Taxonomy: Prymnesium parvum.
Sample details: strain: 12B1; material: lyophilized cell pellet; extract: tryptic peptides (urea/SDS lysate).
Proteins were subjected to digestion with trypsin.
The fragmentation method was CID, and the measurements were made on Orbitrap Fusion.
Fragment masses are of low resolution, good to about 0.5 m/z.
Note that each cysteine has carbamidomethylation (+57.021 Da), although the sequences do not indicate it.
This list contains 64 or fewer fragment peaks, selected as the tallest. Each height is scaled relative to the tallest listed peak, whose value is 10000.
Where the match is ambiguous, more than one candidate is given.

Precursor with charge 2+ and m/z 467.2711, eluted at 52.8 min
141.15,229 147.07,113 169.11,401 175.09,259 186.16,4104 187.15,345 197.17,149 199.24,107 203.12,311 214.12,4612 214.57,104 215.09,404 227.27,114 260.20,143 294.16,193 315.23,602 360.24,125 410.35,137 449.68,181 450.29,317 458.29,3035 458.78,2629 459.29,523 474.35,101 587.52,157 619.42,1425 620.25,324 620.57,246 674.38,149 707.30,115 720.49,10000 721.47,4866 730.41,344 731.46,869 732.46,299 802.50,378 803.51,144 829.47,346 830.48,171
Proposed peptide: NVTPYVLK (50%); alternatively NVTPYVIK (50%)
Neutral mass: 932.528 Da
Assignments for the leading candidate: a2+ 186.16; b2+ 214.12; b3+ 315.23; parent-H2O++ 458.29; y5+ 619.42; y5+ 13C 620.25; y6+ 720.49; y6+ 13C 721.47; y7-NH3+ 802.50; y7-NH3+ 13C 803.51